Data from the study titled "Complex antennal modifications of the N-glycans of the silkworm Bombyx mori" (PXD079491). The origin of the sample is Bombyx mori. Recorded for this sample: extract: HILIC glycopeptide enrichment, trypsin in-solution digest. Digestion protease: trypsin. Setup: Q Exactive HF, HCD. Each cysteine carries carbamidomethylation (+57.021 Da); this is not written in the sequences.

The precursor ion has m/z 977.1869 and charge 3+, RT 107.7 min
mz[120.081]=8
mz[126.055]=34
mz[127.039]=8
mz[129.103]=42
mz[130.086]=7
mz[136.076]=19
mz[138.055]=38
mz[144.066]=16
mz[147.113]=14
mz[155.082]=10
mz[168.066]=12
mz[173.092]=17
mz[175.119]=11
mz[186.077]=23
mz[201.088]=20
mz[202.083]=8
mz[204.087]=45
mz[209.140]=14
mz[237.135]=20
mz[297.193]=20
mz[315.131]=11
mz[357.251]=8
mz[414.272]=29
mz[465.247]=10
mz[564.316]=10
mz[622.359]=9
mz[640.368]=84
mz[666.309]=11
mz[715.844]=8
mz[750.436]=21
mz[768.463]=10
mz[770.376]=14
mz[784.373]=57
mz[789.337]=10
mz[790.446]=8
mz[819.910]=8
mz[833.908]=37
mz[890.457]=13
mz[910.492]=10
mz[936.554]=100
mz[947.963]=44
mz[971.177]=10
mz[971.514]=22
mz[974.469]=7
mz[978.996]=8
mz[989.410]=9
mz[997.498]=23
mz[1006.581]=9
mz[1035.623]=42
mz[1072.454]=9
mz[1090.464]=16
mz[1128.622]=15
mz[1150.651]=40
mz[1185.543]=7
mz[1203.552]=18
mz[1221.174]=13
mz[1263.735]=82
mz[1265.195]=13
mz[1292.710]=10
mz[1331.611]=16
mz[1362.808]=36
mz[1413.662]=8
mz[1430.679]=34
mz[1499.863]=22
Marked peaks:
m/z 147.113: y1 +K
m/z 357.251: y3 +PL
m/z 414.272: y4 +G
m/z 640.368: y6 +PE
m/z 768.463: y7 +K
m/z 936.554: y9 +PA
m/z 1035.623: y10 +V
m/z 1150.651: y11 +D
m/z 1263.735: y12 +L
m/z 1362.808: y13 +V
m/z 1499.863: y14 +H
m/z 750.436: y14^2
m/z 1006.581: y19^2
m/z 1128.622: y21^2 +DE
m/z 1221.174: y23^2 +GK
m/z 910.492: y26^3 +NSS
m/z 201.088: b2 +AE
m/z 315.131: b3 +N
m/z 789.337: b8
m/z 1090.464: b11 +EAT
m/z 1203.552: b12 +I
m/z 1331.611: b13 +Q
m/z 666.309: b13^2
m/z 1430.679: b14 +V
m/z 715.844: b14^2
m/z 784.373: b15^2 +H
m/z 833.908: b16^2 +V
m/z 890.457: b17^2 +L
m/z 947.963: b18^2 +D
m/z 997.498: b19^2 +V
m/z 129.103: y1-H2O
m/z 130.086: y1-NH3
m/z 622.359: y6-H2O
m/z 1072.454: b11-H2O
m/z 1185.543: b12-H2O
m/z 1413.662: b14-NH3
m/z 173.092: a2
m/z 971.177: prec-H2O^3
m/z 971.514: prec-NH3^3
m/z 155.082: GP internal
m/z 202.083: NS internal
m/z 209.140: VH-CO internal
m/z 237.135: VH internal
m/z 297.193: PAK internal
m/z 465.247: HVLD internal
Suggested sequence: AENSSGKDEATIQVHVLDVPAKPEGPLK
Match probability: 0.99
Mods: none
Monoisotopic mass: 2928.5193 Da
Precursor mass error: +6.7 ppm
Cleavages seen: 20 of 27
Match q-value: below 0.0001
Measured neutral mass: 2928.539 Da
Residues the ladder does not order: A1-E2, G6-K7, A10-T11, P20-A21, P23-E24, P26-L27